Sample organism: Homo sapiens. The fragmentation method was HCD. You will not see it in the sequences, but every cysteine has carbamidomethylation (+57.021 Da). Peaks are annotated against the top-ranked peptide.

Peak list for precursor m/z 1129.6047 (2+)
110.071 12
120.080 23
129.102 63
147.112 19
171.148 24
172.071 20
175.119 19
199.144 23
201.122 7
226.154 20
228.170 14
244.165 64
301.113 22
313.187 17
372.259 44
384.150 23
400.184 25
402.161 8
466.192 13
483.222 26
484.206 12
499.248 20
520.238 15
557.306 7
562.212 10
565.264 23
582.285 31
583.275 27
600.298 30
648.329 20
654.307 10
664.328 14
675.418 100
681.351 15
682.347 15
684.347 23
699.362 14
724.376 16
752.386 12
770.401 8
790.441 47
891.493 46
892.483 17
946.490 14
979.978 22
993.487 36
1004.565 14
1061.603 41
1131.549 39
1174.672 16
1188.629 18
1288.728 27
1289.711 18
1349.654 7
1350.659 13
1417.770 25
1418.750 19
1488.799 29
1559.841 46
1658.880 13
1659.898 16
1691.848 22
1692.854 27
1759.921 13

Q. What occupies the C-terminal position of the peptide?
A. Lysine, written K.

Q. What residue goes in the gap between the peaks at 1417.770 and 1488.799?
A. For a gap of 71.029, the match is alanine (A), with residue mass 71.037.

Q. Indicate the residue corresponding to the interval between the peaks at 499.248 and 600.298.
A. Subtraction gives 101.050, which matches the residue mass of threonine (T) (101.048).

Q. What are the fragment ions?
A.
mz,ion
147.11,y1 +K
244.17,y2 +P
372.26,y3 +K
675.42,y6 +GFV
790.44,y7 +N(deam)
891.49,y8 +T
1004.57,y9 +I
1061.60,y10 +G
1174.67,y11 +L
1288.73,y12 +N
1417.77,y13 +E
1488.80,y14 +A
1559.84,y15 +A
1658.88,y16 +V
199.14,b2 +VV
313.19,b3 +N
499.25,b5 +GE
600.30,b6 +T
699.36,b7 +V
770.40,b8 +A
129.10,y1-H2O
226.15,y2-H2O
582.29,b6-H2O
583.28,b6-NH3
681.35,b7-H2O
682.35,b7-NH3
752.39,b8-H2O
171.15,a2
172.07,internal NG
201.12,internal TV
228.17,internal VK
301.11,internal NGE
400.18,internal VNGE
402.16,internal NGET
120.08,immonium F
1659.90,y16 isotope

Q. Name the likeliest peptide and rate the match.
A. VVNGETVAAENLGITN(deam)GFVKPK
ID confidence: almost certain, 99%

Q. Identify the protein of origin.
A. Cytosolic arginine sensor for mTORC1 subunit 2 (CASTOR2, A6NHX0), residues 148 to 169.

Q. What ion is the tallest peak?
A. Ion: y6. m/z: 675.418. Corresponds to the last 6 residues (GFVKPK), charge 1+.

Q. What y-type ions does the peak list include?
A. y1, y2, y3, y6, y7, y8, y9, y10, y11, y12, y13, y14, y15 and y16.